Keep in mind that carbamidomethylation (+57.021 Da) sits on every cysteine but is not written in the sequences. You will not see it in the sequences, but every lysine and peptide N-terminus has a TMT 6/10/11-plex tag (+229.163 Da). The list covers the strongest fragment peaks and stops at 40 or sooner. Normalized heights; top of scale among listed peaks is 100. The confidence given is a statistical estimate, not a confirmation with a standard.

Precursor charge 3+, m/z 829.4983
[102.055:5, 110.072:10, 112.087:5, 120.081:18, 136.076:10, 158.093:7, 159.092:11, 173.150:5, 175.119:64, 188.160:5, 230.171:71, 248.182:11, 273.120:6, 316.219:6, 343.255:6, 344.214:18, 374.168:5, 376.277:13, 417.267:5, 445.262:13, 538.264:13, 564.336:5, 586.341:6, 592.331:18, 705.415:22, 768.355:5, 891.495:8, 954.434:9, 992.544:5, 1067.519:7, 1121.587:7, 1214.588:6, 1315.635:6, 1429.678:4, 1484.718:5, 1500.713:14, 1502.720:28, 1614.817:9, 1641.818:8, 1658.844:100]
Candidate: INEINTEINQLIEKK - 60%
Precursor neutral mass: 2485.473 Da
Interpreted peaks:
ion	m/z
immonium E	102.055
cleaved tag	230.171
b1	343.255
y1	376.277
b3	586.341

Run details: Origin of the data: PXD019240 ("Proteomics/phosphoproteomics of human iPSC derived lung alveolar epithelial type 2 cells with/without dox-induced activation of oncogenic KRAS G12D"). Biological source: Homo sapiens. The sample: strain: iPSC line with NKX2-1 GFP and SFTPC tdTomato reporters; material: iPSC-derived alveolar epithelial type 2 cells; genotype: doxycycline-inducible KRAS G12D in AAVS1; extract: whole proteome; tmt mix: doxycycline vs vehicle. Digestion protease: trypsin. Acquisition was done on Q Exactive HF-X. These are deconvoluted peaks, so an ion of higher charge, the precursor included, can appear at its 1+ m/z.